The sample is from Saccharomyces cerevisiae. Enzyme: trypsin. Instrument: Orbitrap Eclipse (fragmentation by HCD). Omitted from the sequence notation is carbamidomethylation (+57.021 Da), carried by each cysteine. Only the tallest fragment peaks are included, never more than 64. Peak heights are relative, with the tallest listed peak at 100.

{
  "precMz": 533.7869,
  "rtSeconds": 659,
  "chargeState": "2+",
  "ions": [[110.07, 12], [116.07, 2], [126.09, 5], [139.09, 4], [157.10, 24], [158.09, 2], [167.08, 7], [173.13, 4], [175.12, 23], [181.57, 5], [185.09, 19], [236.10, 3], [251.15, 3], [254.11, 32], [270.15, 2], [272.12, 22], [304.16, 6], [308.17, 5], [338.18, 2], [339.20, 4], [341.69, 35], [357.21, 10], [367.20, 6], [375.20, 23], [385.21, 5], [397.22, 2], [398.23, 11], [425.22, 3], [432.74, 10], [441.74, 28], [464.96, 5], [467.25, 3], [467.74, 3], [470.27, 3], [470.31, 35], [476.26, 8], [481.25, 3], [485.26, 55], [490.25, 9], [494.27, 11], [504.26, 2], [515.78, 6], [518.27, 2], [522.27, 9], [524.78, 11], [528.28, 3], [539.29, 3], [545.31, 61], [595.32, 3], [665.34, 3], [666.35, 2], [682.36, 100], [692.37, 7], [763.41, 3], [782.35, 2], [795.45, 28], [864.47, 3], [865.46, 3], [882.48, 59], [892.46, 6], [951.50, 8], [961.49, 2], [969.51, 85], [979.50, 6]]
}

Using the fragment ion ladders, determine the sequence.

Taking the precursor at m/z 533.7869 with its charge of 2+, we get a neutral mass of 1065.559 Da.

Start at 19.018 (water plus a proton) and follow the y series from the C-terminus:
y1 175.12: +156.10 = R
y2 304.16: +129.04 = E
y3 375.20: +71.04 = A
y ion 545.31: +170.11 = a mass that would fit A + V, or G + L/I
y ion 682.36: +137.05 = H
y ion 795.45: +113.09 = L/I
y ion 882.48: +87.03 = S
y ion 969.51: +87.03 = S
From the last y ion to the whole peptide (MH+): 97.06 = P

b fragments, read from the N-terminus, starting with one proton (1.007):
b2 185.09: +184.08 = a mass that would fit P + S
b3 272.12: +87.03 = S
b4 385.21: +113.09 = L/I
b5 522.27: +137.06 = H
b ion 692.37: +170.10 = a mass that would fit A + V, or G + L/I
b ion 763.41: +71.04 = A
b ion 892.46: +129.05 = E
Going from the last b ion to the whole peptide (MH+ minus water): 156.10 = R

That gives PSSLH[gap 170.10]AER; these steps do not settle the rest. Read L as L or I.

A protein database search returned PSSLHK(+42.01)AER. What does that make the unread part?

K(+42.01) accounts for the 170.10 gap (calc. 170.106).
Peptide mass: 1065.557 Da (calculated).

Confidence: firm, 99%
Explained peaks: y5 at 682.36; y8 at 969.51; y4 at 545.31; y7 at 882.48; y8^2+ at 485.26; y5^2+ at 341.69; b3-H2O at 254.11; y7^2+ at 441.74; y6 at 795.45; a2 at 157.10; y3 at 375.20; y1 at 175.12; b3 at 272.12; b2 at 185.09; Imm-H at 110.07; p-H2O^2+ at 524.78; y6^2+ at 398.23; a5 at 494.27; a4 at 357.21; y7-H2O^2+ at 432.74; b5 at 522.27; y8-H2O^2+ at 476.26; y8-H2O at 951.50; b2-H2O at 167.08; b6 at 692.37; y2 at 304.16; b4-H2O at 367.20; b8 at 892.46; b4 at 385.21; Imm-K(ac)-NH3 at 126.09; internal-HK(+42.01) at 308.17; y7-NH3 at 865.46; y7-H2O at 864.47; internal-SSLH at 425.22; y5-NH3 at 665.34; y4-NH3 at 528.28; b7 at 763.41; internal-LH at 251.15; y1-NH3 at 158.09; internal-SLH at 338.18; b5-H2O at 504.26